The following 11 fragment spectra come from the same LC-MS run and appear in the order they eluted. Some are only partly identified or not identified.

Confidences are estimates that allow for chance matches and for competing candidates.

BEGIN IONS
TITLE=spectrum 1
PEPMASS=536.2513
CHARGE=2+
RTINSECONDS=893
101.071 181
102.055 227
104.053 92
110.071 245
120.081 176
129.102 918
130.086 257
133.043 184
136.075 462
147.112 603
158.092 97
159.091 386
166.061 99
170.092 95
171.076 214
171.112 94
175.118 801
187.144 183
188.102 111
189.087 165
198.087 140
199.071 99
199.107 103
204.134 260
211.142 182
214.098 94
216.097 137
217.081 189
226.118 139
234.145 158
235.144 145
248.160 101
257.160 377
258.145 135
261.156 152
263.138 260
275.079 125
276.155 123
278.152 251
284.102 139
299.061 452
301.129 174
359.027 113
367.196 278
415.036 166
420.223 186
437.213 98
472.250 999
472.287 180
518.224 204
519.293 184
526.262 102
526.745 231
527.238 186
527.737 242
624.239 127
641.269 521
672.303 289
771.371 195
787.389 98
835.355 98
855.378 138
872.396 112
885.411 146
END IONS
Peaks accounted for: 147.112 [y1], 204.134 [y2], 367.196 [y3], 641.269 [y5], 216.097 [b2], 129.102 [y1-H2O], 130.086 [y1-NH3], 624.239 [y5-NH3], 198.087 [b2-H2O], 199.071 [b2-NH3], 526.262 [b5-H2O], 101.071 [a1], 188.102 [a2], 526.745 [p-H2O 2+], 133.043 [imm(C(cam))], 136.075 [imm(Y)]
ID: QSTINC[+57.0215]YGK with an M+1 precursor (prob. 99%)
Explained intensity: 32%
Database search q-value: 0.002

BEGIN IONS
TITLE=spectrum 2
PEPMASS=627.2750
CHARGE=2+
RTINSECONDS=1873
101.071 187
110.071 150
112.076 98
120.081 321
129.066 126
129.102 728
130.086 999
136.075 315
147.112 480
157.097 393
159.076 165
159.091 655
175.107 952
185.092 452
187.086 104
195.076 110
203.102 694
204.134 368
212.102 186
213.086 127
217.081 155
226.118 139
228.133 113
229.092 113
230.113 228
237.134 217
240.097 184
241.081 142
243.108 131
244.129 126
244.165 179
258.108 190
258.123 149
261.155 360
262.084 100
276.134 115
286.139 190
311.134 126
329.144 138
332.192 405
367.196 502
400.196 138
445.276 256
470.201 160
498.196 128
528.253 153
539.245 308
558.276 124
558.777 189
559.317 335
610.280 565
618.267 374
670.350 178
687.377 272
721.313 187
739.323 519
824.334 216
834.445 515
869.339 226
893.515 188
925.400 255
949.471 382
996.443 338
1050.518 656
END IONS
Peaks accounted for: 824.334 [y6], 229.092 [b2], 618.267 [p-NH3 2+], 159.091 [imm(W)]
ID: NNSISC[+57.0215]WDTR with an M+1 precursor (prob. 20%); alternatively TEVEVTDC[+57.0215]DGK with an M+1 precursor (prob. 10%)

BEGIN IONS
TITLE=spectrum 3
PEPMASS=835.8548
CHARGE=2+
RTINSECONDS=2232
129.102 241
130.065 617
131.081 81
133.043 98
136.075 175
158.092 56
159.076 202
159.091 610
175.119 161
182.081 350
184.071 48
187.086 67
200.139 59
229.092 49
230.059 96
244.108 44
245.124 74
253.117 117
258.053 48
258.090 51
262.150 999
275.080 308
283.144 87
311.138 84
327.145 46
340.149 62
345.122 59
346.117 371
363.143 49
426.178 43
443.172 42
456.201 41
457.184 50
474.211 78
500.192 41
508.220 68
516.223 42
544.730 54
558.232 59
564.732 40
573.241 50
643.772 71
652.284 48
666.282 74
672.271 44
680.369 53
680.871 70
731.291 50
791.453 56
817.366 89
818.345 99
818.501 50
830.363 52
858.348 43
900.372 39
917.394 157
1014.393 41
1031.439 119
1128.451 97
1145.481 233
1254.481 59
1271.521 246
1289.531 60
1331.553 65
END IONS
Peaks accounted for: 182.081 [y1], 253.117 [y2], 340.149 [y3], 275.080 [b2], 346.117 [b3], 474.211 [b4], 731.291 [b6], 917.394 [b8], 1031.439 [b9], 516.223 [b9 2+], 544.730 [b10 2+], 1145.481 [b11], 573.241 [b11 2+], 1331.553 [b12], 666.282 [b12 2+], 508.220 [y4-H2O], 258.053 [b2-NH3], 456.201 [b4-H2O], 457.184 [b4-NH3], 900.372 [b8-NH3], 1128.451 [b11-NH3], 564.732 [b11-NH3 2+], 133.043 [a1], 131.081 [internal SA-CO], 159.076 [internal SA], 200.139 [internal AK], 229.092 [internal NGG], 244.108 [internal GW], 258.090 [internal PC[+57.0215]], 345.122 [internal PC[+57.0215]S], 558.232 [internal PC[+57.0215]SVN], 136.075 [imm(Y)], 159.091 [imm(W)]
ID: C[+57.0215]NAKPC[+57.0215]SVNGGWSAY (prob. 99%)
Mass error: -1.6 ppm
Explained intensity: 51%
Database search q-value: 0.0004

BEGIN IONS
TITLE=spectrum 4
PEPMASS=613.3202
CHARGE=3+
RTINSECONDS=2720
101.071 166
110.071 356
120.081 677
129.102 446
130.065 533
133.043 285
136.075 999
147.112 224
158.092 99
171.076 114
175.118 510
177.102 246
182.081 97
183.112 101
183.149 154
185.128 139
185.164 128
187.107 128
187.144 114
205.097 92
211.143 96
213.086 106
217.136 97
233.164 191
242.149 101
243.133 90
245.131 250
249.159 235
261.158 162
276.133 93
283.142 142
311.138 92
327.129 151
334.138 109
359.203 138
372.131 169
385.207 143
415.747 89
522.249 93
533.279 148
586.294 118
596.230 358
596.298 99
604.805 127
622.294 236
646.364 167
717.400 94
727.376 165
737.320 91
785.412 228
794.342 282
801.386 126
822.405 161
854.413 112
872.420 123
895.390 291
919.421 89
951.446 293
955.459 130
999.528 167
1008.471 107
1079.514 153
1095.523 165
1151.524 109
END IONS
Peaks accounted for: 175.118 [y1], 622.294 [y5], 737.320 [y6], 794.342 [y7], 895.390 [y8], 1008.471 [y9], 1079.514 [y10], 211.143 [b2], 646.364 [b6], 415.747 [b8 2+], 158.092 [y1-NH3], 183.149 [a2], 533.279 [internal PLQGH], 101.071 [imm(Q)], 110.071 [imm(H)]
ID: IPLQGHLALTGDSTQMR (prob. 90%)
Mass error: -7.0 ppm
Explained intensity: 24%
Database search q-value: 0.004

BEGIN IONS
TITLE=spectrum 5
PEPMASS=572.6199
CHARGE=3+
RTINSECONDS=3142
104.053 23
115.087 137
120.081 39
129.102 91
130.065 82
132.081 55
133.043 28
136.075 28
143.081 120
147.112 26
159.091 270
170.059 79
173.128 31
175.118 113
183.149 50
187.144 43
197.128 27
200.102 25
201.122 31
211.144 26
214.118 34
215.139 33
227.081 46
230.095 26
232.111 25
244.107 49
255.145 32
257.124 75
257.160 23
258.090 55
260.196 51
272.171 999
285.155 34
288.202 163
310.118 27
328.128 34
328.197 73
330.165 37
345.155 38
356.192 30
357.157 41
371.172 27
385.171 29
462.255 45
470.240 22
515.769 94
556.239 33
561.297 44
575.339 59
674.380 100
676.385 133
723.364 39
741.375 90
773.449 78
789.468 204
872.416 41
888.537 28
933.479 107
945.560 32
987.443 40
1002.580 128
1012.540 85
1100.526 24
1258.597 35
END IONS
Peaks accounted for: 175.118 [y1], 272.171 [y2], 1012.540 [y9], 1258.597 [y11], 244.107 [b2], 345.155 [b3], 255.145 [y2-NH3], 330.165 [internal TLD], 385.171 [internal PSEA], 104.053 [imm(M)], 159.091 [imm(W)]
ID: WGTLDMPSEALKDPR (prob. 85%)
Mass error: +1.8 ppm
Explained intensity: 36%
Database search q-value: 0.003

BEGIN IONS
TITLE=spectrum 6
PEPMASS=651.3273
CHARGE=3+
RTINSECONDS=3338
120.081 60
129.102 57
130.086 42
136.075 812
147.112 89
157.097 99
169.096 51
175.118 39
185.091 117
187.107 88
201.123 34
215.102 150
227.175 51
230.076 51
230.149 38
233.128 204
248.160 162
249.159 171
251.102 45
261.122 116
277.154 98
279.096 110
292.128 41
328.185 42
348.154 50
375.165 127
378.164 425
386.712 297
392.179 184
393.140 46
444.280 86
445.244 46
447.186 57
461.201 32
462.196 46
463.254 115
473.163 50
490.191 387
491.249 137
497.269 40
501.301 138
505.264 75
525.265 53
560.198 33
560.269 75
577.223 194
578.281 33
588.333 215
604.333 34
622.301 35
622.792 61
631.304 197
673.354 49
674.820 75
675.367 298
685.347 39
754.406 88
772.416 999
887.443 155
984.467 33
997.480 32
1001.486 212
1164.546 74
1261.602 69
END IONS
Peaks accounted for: 147.112 [y1], 248.160 [y2], 444.280 [y4], 501.301 [y5], 588.333 [y6], 675.367 [y7], 772.416 [y8], 386.712 [y8 2+], 887.443 [y9], 1001.486 [y10], 1164.546 [y11], 1261.602 [y12], 631.304 [y12 2+], 674.820 [y13 2+], 215.102 [b2], 378.164 [b3], 491.249 [b4], 604.333 [b5], 129.102 [y1-H2O], 130.086 [y1-NH3], 230.149 [y2-H2O], 754.406 [y8-H2O], 984.467 [y10-NH3], 622.301 [y12-H2O 2+], 622.792 [y12-NH3 2+], 673.354 [b6-H2O], 187.107 [a2], 463.254 [a4], 157.097 [internal SP-CO], 185.091 [internal SP], 201.123 [internal LS], 227.175 [internal IL], 230.076 [internal ND], 233.128 [internal PY-CO], 249.159 [internal YI-CO], 251.102 [internal DY-CO], 261.122 [internal PY], 277.154 [internal YI], 279.096 [internal DY], 348.154 [internal SPY], 375.165 [internal PYN], 392.179 [internal DYI], 393.140 [internal YND], 462.196 [internal SPYN], 490.191 [internal PYND], 505.264 [internal DYIL], 525.265 [internal PSSGPV], 136.075 [imm(Y)]
ID: VDYILSPYNDPSSGPVTK (prob. 75%)

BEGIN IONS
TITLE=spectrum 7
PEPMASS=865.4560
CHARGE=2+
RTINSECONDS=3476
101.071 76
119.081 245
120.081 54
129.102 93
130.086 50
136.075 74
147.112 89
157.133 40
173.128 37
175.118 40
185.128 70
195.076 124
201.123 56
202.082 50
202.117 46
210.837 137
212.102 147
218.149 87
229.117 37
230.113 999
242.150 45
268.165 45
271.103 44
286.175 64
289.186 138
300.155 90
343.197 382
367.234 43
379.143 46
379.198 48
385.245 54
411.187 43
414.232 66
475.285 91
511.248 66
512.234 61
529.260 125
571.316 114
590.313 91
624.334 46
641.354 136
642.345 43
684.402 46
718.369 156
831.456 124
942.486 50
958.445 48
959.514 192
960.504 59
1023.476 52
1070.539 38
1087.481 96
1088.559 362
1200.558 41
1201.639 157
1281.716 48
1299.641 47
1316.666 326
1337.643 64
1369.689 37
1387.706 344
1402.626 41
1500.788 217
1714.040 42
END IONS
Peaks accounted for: no ion series assigned
ID: no confident match

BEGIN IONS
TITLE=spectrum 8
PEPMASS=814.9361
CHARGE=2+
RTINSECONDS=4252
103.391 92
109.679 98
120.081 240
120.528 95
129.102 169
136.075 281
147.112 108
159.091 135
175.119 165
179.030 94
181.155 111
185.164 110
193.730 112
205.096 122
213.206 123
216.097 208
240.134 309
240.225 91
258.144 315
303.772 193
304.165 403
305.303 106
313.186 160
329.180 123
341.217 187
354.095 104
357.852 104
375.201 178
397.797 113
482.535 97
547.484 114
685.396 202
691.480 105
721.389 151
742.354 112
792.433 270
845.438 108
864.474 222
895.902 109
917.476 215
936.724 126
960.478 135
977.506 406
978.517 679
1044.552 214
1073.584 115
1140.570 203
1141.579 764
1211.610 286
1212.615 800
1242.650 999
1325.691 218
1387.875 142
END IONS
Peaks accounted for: 175.119 [y1], 721.389 [y6], 792.433 [y7], 977.506 [y9], 1140.570 [y10], 1211.610 [y11], 205.096 [b2], 304.165 [b3], 978.517 [b10], 960.478 [b10-H2O], 329.180 [internal NTI], 341.217 [internal GVIA], 120.081 [imm(F)], 136.075 [imm(Y)], 1141.579 [y10 isotope], 1212.615 [y11 isotope]
ID: FGVIAYNAAANTIFR with an M+1 precursor (prob. 99%)
Explained intensity: 46%
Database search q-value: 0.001

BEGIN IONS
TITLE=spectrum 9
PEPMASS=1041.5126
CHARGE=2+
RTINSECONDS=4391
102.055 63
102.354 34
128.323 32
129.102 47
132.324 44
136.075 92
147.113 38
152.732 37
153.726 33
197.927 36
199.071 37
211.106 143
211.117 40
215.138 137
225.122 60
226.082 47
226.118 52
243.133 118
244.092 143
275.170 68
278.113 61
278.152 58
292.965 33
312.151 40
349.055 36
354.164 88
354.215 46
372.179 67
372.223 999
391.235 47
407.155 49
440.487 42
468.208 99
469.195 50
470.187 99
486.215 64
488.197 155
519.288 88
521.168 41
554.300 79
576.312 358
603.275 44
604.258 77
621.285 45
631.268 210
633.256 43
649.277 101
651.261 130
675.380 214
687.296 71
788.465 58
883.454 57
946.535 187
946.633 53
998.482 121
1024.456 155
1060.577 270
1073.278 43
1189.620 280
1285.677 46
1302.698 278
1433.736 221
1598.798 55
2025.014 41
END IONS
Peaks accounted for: 147.113 [y1], 275.170 [y3], 372.223 [y4], 519.288 [y5], 576.312 [y6], 675.380 [y7], 788.465 [y8], 946.535 [y10], 1060.577 [y11], 1189.620 [y12], 1302.698 [y13], 1433.736 [y14], 243.133 [b2], 372.179 [b3], 486.215 [b4], 649.277 [b5], 129.102 [y1-H2O], 354.215 [y4-H2O], 1285.677 [y13-NH3], 225.122 [b2-H2O], 354.164 [b3-H2O], 468.208 [b4-H2O], 469.195 [b4-NH3], 631.268 [b5-H2O], 102.055 [a1], 215.138 [a2], 621.285 [a5], 226.082 [internal EN-H2O], 226.118 [internal PGA], 244.092 [internal EN], 278.113 [internal NY], 407.155 [internal ENY], 136.075 [imm(Y)]
ID: ELENYMLENGTIVGFPGAK (prob. 99%)
Mass error: -1.6 ppm
Explained intensity: 71%
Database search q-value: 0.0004

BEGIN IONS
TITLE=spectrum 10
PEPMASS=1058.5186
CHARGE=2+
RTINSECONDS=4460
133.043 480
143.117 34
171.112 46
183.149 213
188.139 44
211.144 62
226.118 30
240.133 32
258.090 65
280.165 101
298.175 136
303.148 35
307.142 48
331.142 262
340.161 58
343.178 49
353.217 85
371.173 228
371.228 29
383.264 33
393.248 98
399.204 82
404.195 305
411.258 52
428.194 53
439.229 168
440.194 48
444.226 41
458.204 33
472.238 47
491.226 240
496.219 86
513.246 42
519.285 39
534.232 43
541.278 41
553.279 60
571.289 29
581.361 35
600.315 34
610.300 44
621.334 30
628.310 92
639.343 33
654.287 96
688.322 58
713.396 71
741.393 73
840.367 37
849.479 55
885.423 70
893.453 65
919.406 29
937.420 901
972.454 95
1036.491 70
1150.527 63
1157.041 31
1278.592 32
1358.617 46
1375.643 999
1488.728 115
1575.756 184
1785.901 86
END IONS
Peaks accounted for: 307.142 [y2], 404.195 [y3], 491.226 [y4], 654.287 [y5], 840.367 [y6], 937.420 [y7], 1036.491 [y8], 1150.527 [y9], 1278.592 [y10], 1375.643 [y11], 688.322 [y11 2+], 1488.728 [y12], 1575.756 [y13], 1785.901 [y15], 893.453 [y15 2+], 171.112 [b2], 331.142 [b3], 428.194 [b4], 541.278 [b5], 628.310 [b6], 741.393 [b7], 919.406 [y7-H2O], 1358.617 [y11-NH3], 610.300 [b6-H2O], 143.117 [a2], 303.148 [a3], 600.315 [a6], 713.396 [a7], 183.149 [internal PI-CO], 211.144 [internal PI], 226.118 [internal PQ], 258.090 [internal C[+57.0215]P], 280.165 [internal PIS-H2O], 298.175 [internal PIS], 340.161 [internal PQN], 371.173 [internal LC[+57.0215]P], 411.258 [internal PISL], 439.229 [internal PQNV], 458.204 [internal C[+57.0215]PIS], 534.232 [internal PWYS], 133.043 [imm(C(cam))]
ID: GLC[+57.0215]PISLPQNVPWYSPC[+57.0215]K (prob. 99%)
Mass error: -2.6 ppm
Explained intensity: 83%
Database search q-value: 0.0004

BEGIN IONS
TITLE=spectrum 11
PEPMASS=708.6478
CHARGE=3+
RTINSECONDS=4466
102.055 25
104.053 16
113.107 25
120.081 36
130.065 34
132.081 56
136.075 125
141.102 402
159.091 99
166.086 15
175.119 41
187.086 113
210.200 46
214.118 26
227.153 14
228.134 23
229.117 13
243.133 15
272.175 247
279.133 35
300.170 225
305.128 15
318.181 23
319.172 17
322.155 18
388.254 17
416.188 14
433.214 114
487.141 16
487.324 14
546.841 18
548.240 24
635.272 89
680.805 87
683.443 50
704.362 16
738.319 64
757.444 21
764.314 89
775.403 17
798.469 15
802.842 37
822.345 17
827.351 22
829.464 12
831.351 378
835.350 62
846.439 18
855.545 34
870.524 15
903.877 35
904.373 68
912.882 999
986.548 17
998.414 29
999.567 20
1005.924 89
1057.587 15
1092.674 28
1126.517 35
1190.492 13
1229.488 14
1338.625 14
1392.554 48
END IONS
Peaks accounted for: 175.119 [y1], 319.172 [y3], 433.214 [y4], 548.240 [y5], 635.272 [y6], 764.314 [y7], 835.350 [y8], 998.414 [y9], 1338.625 [y12], 738.319 [y13 2+], 802.842 [y14 2+], 831.351 [y15 2+], 912.882 [y16 2+], 1005.924 [y17 2+], 300.170 [b2], 1126.517 [b9], 416.188 [y4-NH3], 822.345 [y15-H2O 2+], 903.877 [y16-H2O 2+], 904.373 [y16-NH3 2+], 272.175 [a2], 228.134 [internal LN], 487.141 [internal YGED[+21.9819]], 102.055 [imm(E)], 136.075 [imm(Y)], 159.091 [imm(W)]
ID: LWYGEDLLNYAESDNSGR and a sodium ion in place of a proton (+21.982 Da), position not fixed by the fragments (prob. 90%)

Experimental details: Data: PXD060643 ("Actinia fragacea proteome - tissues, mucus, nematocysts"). Source species: Actinia fragacea. Protease used: trypsin. Measured on Q Exactive HF.